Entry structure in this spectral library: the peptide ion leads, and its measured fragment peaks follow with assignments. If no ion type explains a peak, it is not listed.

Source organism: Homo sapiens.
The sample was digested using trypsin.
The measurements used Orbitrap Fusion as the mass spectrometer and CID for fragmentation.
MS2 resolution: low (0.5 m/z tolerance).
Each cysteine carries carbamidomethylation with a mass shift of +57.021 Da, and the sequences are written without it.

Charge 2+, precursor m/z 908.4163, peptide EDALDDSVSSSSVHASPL
- 971.54 | 100 y10
- 884.37 | 70 y9
- 843.95 | 69 y17^2
- 797.46 | 59 y8
- 659.29 | 56 b6
- 1070.73 | 50 y11
- 1272.49 | 38 y13
- 1387.64 | 38 y14
Confidence: 99%

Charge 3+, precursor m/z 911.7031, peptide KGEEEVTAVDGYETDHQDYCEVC
- 1228.86 | 100 b21^2
- 1278.38 | 68 b22^2 or b12
- 1084.30 | 58 b19^2
- 1002.75 | 42 b18^2
- 179.05 | 34 y1
- 1164.24 | 26 b20^2
- 278.09 | 17 y2
- 943.52 | 10 b9
- 1058.56 | 9 b10
- 1059.54 | 7 b10 iso1
- 773.38 | 7 b7
- 844.41 | 6 b8
- 672.39 | 5 b6
- 1115.60 | 4 b11
- 567.18 | 4 y4
- 704.60 | 4 b13^2
- 944.48 | 4 b9 iso1
Confidence: 99%